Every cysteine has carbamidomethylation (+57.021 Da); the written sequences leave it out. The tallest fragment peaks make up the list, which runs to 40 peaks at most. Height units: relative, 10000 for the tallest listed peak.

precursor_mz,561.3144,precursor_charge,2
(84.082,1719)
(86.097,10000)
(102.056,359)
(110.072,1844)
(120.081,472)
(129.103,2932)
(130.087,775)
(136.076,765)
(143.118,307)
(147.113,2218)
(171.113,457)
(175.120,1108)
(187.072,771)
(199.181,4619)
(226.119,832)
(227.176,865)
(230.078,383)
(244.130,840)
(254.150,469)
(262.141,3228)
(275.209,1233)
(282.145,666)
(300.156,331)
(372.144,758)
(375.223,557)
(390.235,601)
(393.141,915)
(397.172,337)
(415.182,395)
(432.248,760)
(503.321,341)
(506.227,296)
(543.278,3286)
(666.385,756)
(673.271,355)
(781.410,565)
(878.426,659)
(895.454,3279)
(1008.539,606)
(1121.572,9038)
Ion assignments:
147.113 → y1
275.209 → y2
390.235 → y3
503.321 → y4
666.385 → y5
781.410 → y6
895.454 → y7
1008.539 → y8
227.176 → b2
129.103 → y1-H2O
130.087 → y1-NH3
878.426 → y7-NH3
199.181 → a2
230.078 → int ND
244.130 → int DK
393.141 → int NDY
506.227 → int INDY
84.082 → K-NH3 immonium
86.097 → L/I immonium
136.076 → Y immonium
Candidate: LINDYLDKK
Assignment confidence: 0.99
Other candidates: nothing close
Mods: none
Molecular formula: C51H84N12O16
Precursor mass error: +1.3 ppm
Explained intensity: 57%
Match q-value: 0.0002
Protein match: Leupeptin-inactivating enzyme 1 (lieA2, A0ABY3ZF77)
Protein positions: 397-405
Protein's organism: Streptomyces rimosus
Residues whose order the peaks leave open: none

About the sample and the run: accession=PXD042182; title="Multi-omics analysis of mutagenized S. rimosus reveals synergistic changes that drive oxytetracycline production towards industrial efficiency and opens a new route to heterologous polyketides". The sample material stems from Streptomyces rimosus subsp. rimosus. Conditions of this sample: material: cells. Protein digestion was performed with trypsin. Spectra from Q Exactive HF. Fragments with a clear isotope pattern were recalculated as singly charged ions.